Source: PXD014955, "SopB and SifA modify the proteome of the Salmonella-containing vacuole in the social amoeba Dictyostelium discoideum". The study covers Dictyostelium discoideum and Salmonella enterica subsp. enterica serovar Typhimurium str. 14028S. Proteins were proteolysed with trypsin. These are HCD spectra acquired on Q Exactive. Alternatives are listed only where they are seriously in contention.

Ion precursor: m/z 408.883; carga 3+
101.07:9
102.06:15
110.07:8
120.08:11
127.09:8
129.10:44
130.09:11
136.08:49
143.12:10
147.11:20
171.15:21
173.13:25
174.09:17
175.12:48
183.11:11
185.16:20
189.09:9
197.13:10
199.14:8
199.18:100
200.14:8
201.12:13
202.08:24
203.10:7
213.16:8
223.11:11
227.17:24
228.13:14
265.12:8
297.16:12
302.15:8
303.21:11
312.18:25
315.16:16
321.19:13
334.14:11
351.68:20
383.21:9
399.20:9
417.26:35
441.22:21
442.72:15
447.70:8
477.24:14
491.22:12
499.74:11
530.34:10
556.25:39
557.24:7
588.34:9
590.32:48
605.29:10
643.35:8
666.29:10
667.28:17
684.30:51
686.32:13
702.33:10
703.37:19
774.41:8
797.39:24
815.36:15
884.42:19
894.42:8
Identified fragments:
ion	m/z
y1	175.12
y2	312.18
y3	441.22
y4	556.25
y5	684.30
y6	797.39
y6^2	399.20
y7	884.42
y7^2	442.72
y8^2	499.74
b2	227.17
y5-18	666.29
y5-17	667.28
y5-17^2	334.14
y8-17^2	491.22
a2	199.18
internal INS-18	297.16
internal INS	315.16
imm. Q	101.07
imm. E	102.06
imm. H	110.07
Putative peptide: IINSLQDEHR (99%)
Molecular formula: C51H85N17O18; Intensity explained: 43%; Bonds covered: 8 of 9; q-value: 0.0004; From protein: Eukaryotic translation initiation factor 3 subunit A (eif3A, Q86B20); Location: 526-535; Organism: Dictyostelium discoideum; Neutral mass: 1223.627 Da; Stretches of unproven order: none